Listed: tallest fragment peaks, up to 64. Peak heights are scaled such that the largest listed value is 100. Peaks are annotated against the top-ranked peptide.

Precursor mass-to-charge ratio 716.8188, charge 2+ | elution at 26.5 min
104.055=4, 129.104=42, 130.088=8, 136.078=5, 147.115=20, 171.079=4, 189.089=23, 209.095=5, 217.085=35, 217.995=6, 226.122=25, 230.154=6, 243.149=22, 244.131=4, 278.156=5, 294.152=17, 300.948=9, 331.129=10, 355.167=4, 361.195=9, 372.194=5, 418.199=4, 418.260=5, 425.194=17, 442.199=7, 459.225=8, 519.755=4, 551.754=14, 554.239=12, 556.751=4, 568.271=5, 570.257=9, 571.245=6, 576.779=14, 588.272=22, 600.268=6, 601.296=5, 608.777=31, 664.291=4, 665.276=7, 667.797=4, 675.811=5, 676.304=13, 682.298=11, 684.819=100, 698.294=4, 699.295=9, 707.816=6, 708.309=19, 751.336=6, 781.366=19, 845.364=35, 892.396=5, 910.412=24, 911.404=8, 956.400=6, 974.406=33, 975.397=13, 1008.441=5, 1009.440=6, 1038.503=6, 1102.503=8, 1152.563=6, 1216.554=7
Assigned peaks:
* 147.115 = y_1
* 294.152 = y_2
* 425.194 = y_3
* 554.239 = y_4
* 682.298 = y_5
* 845.364 = y_6
* 974.406 = y_7
* 1102.503 = y_8
* 551.754 = y_8++
* 1216.554 = y_9
* 608.777 = y_9++
* 217.085 = b_2
* 331.129 = b_3
* 459.225 = b_4
* 588.272 = b_5
* 751.336 = b_6
* 1008.441 = b_8
* 129.104 = y_1-H2O
* 130.088 = y_1-NH3
* 230.154 = y_2-CH4SO
* 361.195 = y_3-CH4SO
* 664.291 = y_5-H2O
* 665.276 = y_5-NH3
* 781.366 = y_6-CH4SO
* 910.412 = y_7-CH4SO
* 956.400 = y_7-H2O
* 1038.503 = y_8-CH4SO
* 519.755 = y_8-CH4SO++
* 576.779 = y_9-CH4SO++
* 600.268 = y_9-NH3++
* 442.199 = b_4-NH3
* 570.257 = b_5-H2O
* 571.245 = b_5-NH3
* 189.089 = a_2
* 684.819 = precursor-CH4SO++
* 707.816 = precursor-H2O++
* 708.309 = precursor-NH3++
* 243.149 = internal NK
* 372.194 = internal ENK
* 104.055 = immonium M
* 136.078 = immonium Y
* 1009.440 = b_8 13C
Candidates:
1. SENKEYQEMM[Oxidation]K, leaning, 65%
2. SENKEYQEM[Oxidation]MK, doubtful, 35%
The doubt is over which residue is modified.
Measured neutral mass: 1431.623 Da

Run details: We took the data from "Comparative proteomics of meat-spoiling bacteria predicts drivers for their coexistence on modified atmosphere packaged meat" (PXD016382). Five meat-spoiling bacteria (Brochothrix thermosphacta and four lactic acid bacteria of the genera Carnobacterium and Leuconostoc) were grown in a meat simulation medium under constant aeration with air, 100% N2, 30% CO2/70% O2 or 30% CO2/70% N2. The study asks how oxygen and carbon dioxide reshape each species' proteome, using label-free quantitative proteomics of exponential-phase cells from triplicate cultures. Experimental condition: material: bacterial cells; medium: meat simulation medium; time: exponential growth phase. enzyme=trypsin. Mass spectrometer Q Exactive HF-X, fragmentation HCD.